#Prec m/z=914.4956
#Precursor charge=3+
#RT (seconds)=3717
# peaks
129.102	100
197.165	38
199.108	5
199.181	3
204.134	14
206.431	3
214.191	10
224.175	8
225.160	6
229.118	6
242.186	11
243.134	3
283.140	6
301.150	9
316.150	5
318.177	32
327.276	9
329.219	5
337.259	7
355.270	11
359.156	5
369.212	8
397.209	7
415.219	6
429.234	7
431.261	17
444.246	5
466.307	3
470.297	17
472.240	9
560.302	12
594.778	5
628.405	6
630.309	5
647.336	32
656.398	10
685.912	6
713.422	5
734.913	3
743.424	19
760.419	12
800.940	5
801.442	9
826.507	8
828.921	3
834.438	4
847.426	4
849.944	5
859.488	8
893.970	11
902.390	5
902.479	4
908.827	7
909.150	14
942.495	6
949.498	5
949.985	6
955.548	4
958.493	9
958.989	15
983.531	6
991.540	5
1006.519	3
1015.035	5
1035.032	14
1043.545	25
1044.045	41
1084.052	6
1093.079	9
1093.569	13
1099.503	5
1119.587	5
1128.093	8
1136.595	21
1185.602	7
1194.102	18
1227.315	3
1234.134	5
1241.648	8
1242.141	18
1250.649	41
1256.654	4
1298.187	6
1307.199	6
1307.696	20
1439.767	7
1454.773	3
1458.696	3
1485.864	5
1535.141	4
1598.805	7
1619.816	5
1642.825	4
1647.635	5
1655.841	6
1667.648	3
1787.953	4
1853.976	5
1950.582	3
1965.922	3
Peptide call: KILDSVGIEADDDRLNKVISELNGK
Estimated confidence: 99%
Modifications: none; Theoretical neutral mass: 2740.4607 Da; Mass error: +1.6 ppm; Bond coverage: 20 of 24; Observed mass: 2740.465 Da
Fragment assignments: 129.102 = y1-18, 204.134 = y2, 214.191 = a2, 224.175 = b2-18, 225.160 = b2-17, 229.118 = LD internal, 242.186 = b2, 243.134 = IE internal, 301.150 = y3-17, 316.150 = LDS internal, 318.177 = y3, 327.276 = a3, 337.259 = b3-18, 355.270 = b3, 359.156 = DSVG internal, 415.219 = LDSV internal, 429.234 = ILDS internal, 431.261 = y4, 470.297 = b4, 560.302 = y5, 628.405 = a6, 630.309 = y6-17, 647.336 = y6, 656.398 = b6, 685.912 = y12^2, 713.422 = b7, 734.913 = y13-17^2, 743.424 = y13^2, 760.419 = y7, 800.940 = y14^2, 801.442 = y14^2 isotope, 826.507 = b8, 849.944 = y15-17^2, 859.488 = y8, 893.970 = y16^2, 908.827 = prec-17^3, 949.498 = y17-18^2, 949.985 = y17-17^2, 955.548 = b9, 958.493 = y17^2, 958.989 = y17^2 isotope, 991.540 = b18^2, 1006.519 = y18-17^2, 1015.035 = y18^2, 1035.032 = y19-17^2, 1043.545 = y19^2, 1044.045 = y19^2 isotope, 1093.079 = y20^2, 1128.093 = y21-17^2, 1136.595 = y21^2, 1185.602 = y22-17^2, 1194.102 = y22^2, 1241.648 = y23-18^2, 1242.141 = y23-17^2, 1250.649 = y23^2, 1256.654 = b12, 1298.187 = b24^2, 1307.199 = y24^2

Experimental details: The material is from Homo sapiens. Sample details: clinical group: histologically normal; time: fetal; material: ovary; extract: basic reversed-phase peptide fractionation; method: basic reversed-phase fractionation, LTQ Orbitrap Elite; fraction: 18. Protease for the digest: trypsin. Acquired with HCD fragmentation.